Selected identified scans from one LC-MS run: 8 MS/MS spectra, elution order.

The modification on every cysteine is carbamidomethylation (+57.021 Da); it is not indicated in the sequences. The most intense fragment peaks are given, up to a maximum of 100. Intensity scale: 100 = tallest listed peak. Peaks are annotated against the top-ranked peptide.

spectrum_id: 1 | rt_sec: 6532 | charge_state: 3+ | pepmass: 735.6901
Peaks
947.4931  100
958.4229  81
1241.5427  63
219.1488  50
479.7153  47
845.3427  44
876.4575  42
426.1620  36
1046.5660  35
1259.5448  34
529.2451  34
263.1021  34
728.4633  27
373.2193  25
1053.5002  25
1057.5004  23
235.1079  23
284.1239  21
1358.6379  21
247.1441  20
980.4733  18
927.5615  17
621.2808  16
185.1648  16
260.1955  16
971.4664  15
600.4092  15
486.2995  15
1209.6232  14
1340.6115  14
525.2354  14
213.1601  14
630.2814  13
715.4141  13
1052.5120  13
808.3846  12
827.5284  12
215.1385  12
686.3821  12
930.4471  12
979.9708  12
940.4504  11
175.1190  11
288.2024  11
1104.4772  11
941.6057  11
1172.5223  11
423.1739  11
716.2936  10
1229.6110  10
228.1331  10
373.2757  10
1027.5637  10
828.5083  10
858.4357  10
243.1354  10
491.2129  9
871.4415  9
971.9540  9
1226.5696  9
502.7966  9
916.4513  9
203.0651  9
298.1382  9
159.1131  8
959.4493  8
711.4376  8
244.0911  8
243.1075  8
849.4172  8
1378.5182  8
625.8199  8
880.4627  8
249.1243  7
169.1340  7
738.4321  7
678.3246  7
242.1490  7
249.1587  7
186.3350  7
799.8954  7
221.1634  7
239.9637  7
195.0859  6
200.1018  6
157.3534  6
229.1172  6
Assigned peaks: 260.1955 is y(2) +LK, 373.2757 is y(3) +L, 600.4092 is y(5) +NI, 728.4633 is y(6) +Q, 827.5284 is y(7) +V, 808.3846 is y(13)^2+, 979.9708 is y(16)^2+ +EDV, 1053.5002 is y(17)^2+ +F, 247.1441 is b(2) +VF, 491.2129 is b(4) +ED, 1104.4772 is b(9), 1378.5182 is b(11) +CN, 711.4376 is y(6)-NH3, 799.8954 is y(13)-NH3^2+, 849.4172 is y(14)-NH3^2+, 971.4664 is y(16)-NH3^2+, 219.1488 is a(2), 980.4733 is y(16)^2+ 13C
Rank 1: VFEDVHDDFCNVQNILLK
Match confidence: 0.99
Competing matches: -
Backbone bonds with an ion: 10 of 17 | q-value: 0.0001
Looks chimeric with: DFYVAFQDLPTR/2 at m/z 736.36, with 175.1190 is y(1), 263.1021 is b(2), 373.2193 is y(3), 426.1620 is b(3), 486.2995 is y(4), 525.2354 is b(4), 876.4575 is y(7), 947.4931 is y(8), 1046.5660 is y(9), 1209.6232 is y(10)

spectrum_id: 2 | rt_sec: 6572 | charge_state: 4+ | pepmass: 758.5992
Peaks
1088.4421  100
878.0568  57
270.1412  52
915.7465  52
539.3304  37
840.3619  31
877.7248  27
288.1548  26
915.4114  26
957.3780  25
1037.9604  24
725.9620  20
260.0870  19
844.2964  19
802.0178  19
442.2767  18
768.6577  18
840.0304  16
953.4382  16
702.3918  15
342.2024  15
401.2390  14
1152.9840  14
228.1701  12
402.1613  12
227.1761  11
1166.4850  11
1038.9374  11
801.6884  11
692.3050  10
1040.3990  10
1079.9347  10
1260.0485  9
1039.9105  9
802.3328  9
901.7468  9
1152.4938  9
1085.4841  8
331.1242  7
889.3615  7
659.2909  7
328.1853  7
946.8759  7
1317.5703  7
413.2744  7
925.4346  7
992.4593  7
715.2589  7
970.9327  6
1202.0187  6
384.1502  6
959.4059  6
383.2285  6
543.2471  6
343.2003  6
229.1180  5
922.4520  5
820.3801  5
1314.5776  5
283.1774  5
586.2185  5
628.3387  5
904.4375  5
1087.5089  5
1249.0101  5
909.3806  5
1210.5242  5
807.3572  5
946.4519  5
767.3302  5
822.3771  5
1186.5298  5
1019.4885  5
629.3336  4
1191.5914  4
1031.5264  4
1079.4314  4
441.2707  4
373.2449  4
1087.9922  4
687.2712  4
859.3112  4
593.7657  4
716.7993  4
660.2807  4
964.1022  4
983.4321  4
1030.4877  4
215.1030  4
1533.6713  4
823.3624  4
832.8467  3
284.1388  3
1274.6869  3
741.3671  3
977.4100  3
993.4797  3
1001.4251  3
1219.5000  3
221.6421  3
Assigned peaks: 442.2767 is y(4), 221.6421 is y(4)^2+, 539.3304 is y(5) +P, 702.3918 is y(6) +Y, 260.0870 is b(3) +SGD, 331.1242 is b(4) +A, 402.1613 is b(5) +A, 384.1502 is b(5)-H2O
Rank 1: SGDAAIVDM[Oxidation]LSGKPM[Oxidation]CVESFSDYPPLGR
Match confidence: 0.90
Competing matches: -
Backbone bonds with an ion: 6 of 27 | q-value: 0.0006

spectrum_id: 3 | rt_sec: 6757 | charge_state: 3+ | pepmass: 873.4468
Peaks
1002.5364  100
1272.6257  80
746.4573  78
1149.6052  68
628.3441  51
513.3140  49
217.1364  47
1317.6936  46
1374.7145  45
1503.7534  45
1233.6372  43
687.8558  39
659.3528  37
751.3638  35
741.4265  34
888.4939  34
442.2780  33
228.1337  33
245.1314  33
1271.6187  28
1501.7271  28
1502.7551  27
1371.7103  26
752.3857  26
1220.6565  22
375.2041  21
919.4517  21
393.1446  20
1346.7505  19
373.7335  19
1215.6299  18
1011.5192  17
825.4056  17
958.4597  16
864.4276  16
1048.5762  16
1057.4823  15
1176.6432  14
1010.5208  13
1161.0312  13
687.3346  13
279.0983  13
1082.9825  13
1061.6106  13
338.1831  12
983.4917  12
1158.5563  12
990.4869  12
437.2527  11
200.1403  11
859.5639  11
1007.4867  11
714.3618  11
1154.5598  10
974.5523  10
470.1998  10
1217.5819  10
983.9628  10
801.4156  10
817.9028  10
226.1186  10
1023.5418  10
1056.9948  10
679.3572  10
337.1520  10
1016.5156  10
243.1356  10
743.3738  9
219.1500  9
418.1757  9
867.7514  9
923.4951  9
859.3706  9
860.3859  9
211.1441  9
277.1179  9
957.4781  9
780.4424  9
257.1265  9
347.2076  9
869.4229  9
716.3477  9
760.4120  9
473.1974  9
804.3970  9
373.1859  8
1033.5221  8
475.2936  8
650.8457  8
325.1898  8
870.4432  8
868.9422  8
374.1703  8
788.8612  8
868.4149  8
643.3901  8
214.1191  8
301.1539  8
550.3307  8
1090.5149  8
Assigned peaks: 338.1831 is y(2) +YR, 437.2527 is y(3) +V, 550.3307 is y(4) +I, 746.4573 is y(6) +PV, 373.7335 is y(6)^2+, 974.5523 is y(8) +DI, 1061.6106 is y(9) +S, 1176.6432 is y(10) +D, 1233.6372 is y(11) +G, 1346.7505 is y(12) +L, 214.1191 is b(3) +AAA, 301.1539 is b(4) +S, 687.3346 is b(8), 1272.6257 is b(13), 1215.6299 is y(11)-H2O, 869.4229 is b(10)-H2O
Rank 1: AAASLGDTLSEQQLGDSDIPVIVYR
Match confidence: 0.99
Competing matches: -
Backbone bonds with an ion: 12 of 24 | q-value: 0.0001

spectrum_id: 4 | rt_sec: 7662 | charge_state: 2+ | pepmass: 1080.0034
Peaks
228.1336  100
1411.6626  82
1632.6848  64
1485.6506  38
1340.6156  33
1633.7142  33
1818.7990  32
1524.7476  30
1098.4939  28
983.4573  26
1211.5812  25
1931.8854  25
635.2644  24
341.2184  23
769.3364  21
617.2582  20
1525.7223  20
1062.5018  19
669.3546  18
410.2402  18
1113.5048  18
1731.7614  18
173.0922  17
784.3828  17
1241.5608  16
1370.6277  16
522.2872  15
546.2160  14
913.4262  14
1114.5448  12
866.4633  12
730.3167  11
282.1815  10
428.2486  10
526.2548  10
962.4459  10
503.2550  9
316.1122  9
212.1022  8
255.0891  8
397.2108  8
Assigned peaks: 522.2872 is y(4), 669.3546 is y(5) +F, 784.3828 is y(6) +D, 913.4262 is y(7) +E, 1113.5048 is y(9) +AE, 1241.5608 is y(10) +Q, 1632.6848 is y(13) +FDE, 1731.7614 is y(14) +V, 1818.7990 is y(15) +S, 1931.8854 is y(16) +L, 228.1336 is b(2) +VQ, 341.2184 is b(3) +L, 428.2486 is b(4) +S, 410.2402 is b(4)-H2O
Rank 1: VQLSVFDEQAEEDFFDLK
Match confidence: 0.90
Competing matches: -
Backbone bonds with an ion: 10 of 17 | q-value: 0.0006
Looks chimeric with: TAFDEAIAELDTLNEESYK/2 at m/z 1080.00, with 173.0922 is b(2), 635.2644 is b(6), 769.3364 is y(6), 983.4573 is y(8), 1098.4939 is y(9), 1211.5812 is y(10), 1340.6156 is y(11)

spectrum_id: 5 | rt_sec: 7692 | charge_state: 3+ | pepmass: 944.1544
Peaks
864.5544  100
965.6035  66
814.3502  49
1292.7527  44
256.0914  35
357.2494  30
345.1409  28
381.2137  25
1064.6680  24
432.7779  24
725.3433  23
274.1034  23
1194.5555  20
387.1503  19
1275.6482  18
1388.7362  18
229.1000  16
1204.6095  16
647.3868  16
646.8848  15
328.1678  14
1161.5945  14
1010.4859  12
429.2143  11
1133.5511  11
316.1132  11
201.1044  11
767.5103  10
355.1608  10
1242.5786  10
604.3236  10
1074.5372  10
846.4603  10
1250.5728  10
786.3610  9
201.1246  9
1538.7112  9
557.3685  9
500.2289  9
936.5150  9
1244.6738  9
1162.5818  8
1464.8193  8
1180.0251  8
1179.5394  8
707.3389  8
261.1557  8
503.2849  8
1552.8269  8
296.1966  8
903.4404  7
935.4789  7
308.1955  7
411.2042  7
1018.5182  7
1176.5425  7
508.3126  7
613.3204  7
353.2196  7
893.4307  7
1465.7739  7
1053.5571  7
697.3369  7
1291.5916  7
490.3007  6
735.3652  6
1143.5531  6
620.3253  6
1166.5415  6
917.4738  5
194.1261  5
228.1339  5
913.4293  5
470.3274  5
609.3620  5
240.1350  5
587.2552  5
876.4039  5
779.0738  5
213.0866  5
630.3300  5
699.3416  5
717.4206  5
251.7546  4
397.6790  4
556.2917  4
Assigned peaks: 357.2494 is y(3) +PLK, 470.3274 is y(4) +L, 557.3685 is y(5) +S, 767.5103 is y(7) +PI, 864.5544 is y(8) +P, 432.7779 is y(8)^2+, 965.6035 is y(9) +T, 1064.6680 is y(10) +V, 1292.7527 is y(12) +PM, 646.8848 is y(12)^2+, 1464.8193 is y(14) +GD, 1053.5571 is y(21)^2+, 274.1034 is b(3) +DSA, 345.1409 is b(4) +A, 725.3433 is b(8), 893.4307 is b(10) +PA, 1166.5415 is b(13) +ADS, 1538.7112 is b(17), 256.0914 is b(3)-H2O, 707.3389 is b(8)-H2O, 201.1044 is internal PM-CO, 213.0866 is internal DP, 229.1000 is internal PM, 240.1350 is internal AAP, 308.1955 is internal PPI, 328.1678 is internal PMV, 355.1608 is internal PAAD, 381.2137 is internal PSPV, 429.2143 is internal PMVT, 508.3126 is internal PPISL, 647.3868 is y(12)^2+ 13C
Rank 1: DSAAPSPVPAADSLSGDPMVTPPISLPLK
Match confidence: 0.99
Competing matches: -
Backbone bonds with an ion: 14 of 28 | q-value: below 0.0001
Looks chimeric with: LSIMTSENHLNNSDKDVDEVDAALSDLEITLEGGK/4 at m/z 943.95, with 201.1246 is b(2), 261.1557 is y(3), 503.2849 is y(5), 846.4603 is y(8), 1161.5945 is y(11)

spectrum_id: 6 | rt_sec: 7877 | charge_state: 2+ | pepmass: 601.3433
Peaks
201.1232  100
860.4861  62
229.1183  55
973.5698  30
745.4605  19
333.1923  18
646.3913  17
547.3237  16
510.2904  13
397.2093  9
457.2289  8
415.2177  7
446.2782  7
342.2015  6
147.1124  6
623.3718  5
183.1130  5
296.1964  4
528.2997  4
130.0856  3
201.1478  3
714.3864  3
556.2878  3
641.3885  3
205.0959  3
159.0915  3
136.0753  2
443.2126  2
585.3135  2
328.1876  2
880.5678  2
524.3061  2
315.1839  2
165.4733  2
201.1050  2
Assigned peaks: 147.1124 is y(1) +K, 333.1923 is y(2) +W, 446.2782 is y(3) +L, 547.3237 is y(4) +T, 646.3913 is y(5) +V, 745.4605 is y(6) +V, 860.4861 is y(7) +D, 973.5698 is y(8) +I, 229.1183 is b(2) +DL, 342.2015 is b(3) +I, 457.2289 is b(4) +D, 130.0856 is y(1)-NH3, 315.1839 is y(5)-NH3^2+, 201.1232 is a(2), 328.1876 is internal IDV, 415.2177 is internal DVVT, 159.0915 is Imm-W
Rank 1: DLIDVVTLWK
Match confidence: 0.99
Competing matches: -
Backbone bonds with an ion: 8 of 9 | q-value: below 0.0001

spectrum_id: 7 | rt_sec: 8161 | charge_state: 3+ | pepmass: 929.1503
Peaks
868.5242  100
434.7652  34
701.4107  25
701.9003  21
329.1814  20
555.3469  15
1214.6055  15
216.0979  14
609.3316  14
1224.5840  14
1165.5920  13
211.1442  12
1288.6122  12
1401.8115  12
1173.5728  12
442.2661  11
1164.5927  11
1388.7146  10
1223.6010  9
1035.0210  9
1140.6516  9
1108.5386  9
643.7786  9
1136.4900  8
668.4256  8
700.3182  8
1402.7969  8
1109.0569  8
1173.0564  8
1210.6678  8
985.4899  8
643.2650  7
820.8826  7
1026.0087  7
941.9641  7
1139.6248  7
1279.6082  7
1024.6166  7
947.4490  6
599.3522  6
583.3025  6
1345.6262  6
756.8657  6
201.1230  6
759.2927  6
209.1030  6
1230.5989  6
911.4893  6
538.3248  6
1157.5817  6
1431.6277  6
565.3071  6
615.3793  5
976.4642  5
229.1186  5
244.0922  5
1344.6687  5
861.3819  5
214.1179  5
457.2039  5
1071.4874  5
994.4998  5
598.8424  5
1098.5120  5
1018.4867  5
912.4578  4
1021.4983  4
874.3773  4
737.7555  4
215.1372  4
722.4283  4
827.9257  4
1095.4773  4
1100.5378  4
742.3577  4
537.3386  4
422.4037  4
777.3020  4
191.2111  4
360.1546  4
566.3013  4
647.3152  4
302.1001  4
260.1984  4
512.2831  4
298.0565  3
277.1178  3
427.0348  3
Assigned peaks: 260.1984 is y(2) +LK, 615.3793 is y(5) +QNI, 868.5242 is y(8) +PGV, 434.7652 is y(8)^2+, 1024.6166 is y(10) +GV, 1139.6248 is y(11) +D, 1210.6678 is y(12) +A, 216.0979 is b(2) +TN, 329.1814 is b(3) +I, 442.2661 is b(4) +L, 555.3469 is b(5) +L, 668.4256 is b(6) +L, 1230.5989 is b(12), 537.3386 is b(5)-H2O, 538.3248 is b(5)-NH3, 244.0922 is internal ADG, 609.3316 is internal PGVQNI
Rank 1: TNILLLGDSMGDLTMADGVPGVQNILK
Match confidence: 0.90
Competing matches: -
Backbone bonds with an ion: 12 of 26 | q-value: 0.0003

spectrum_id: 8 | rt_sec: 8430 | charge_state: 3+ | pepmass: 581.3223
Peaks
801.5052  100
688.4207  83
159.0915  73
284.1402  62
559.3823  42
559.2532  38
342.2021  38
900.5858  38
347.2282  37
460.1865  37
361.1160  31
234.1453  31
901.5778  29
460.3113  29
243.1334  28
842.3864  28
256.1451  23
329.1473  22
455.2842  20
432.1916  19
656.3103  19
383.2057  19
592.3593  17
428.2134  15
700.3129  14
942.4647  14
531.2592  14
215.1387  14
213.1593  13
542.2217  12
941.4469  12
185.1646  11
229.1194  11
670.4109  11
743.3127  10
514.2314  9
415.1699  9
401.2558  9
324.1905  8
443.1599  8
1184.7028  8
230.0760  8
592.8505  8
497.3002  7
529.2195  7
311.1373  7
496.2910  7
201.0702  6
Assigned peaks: 234.1453 is y(2) +SK, 347.2282 is y(3) +L, 460.3113 is y(4) +I, 559.3823 is y(5) +V, 688.4207 is y(6) +E, 801.5052 is y(7) +L, 401.2558 is y(7)^2+, 900.5858 is y(8) +V, 592.3593 is y(10)^2+ +PW, 361.1160 is b(3) +MND, 460.1865 is b(4) +V, 559.2532 is b(5) +V, 656.3103 is b(6) +P, 842.3864 is b(7) +W, 941.4469 is b(8) +V, 670.4109 is y(6)-H2O, 443.1599 is b(4)-NH3, 542.2217 is b(5)-NH3, 432.1916 is a(4), 531.2592 is a(5), 185.1646 is internal VL-CO, 213.1593 is internal VL, 215.1387 is internal LE-CO, 229.1194 is internal EV, 230.0760 is internal ND, 243.1334 is internal LE, 256.1451 is internal PW-CO, 284.1402 is internal PW, 324.1905 is internal VLE-H2O, 329.1473 is internal NDV, 342.2021 is internal VLE, 383.2057 is internal VPW, 428.2134 is internal NDVV, 455.2842 is internal LEVI, 496.2910 is internal PWVL, 159.0915 is Imm-W
Rank 1: MNDVVPWVLEVILSK
Match confidence: 0.99
Competing matches: -
Backbone bonds with an ion: 11 of 14 | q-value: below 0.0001

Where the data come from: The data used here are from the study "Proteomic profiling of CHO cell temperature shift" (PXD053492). Sample source (organism): Cricetulus griseus. Experimental condition: strain: CHO-K1 (monoclonal antibody producing); material: cells; medium: SFM-II; treatment: 37 °C (no shift). Digestion of the proteins employed trypsin. The instrument in this experiment was Orbitrap Eclipse; ions were fragmented by HCD.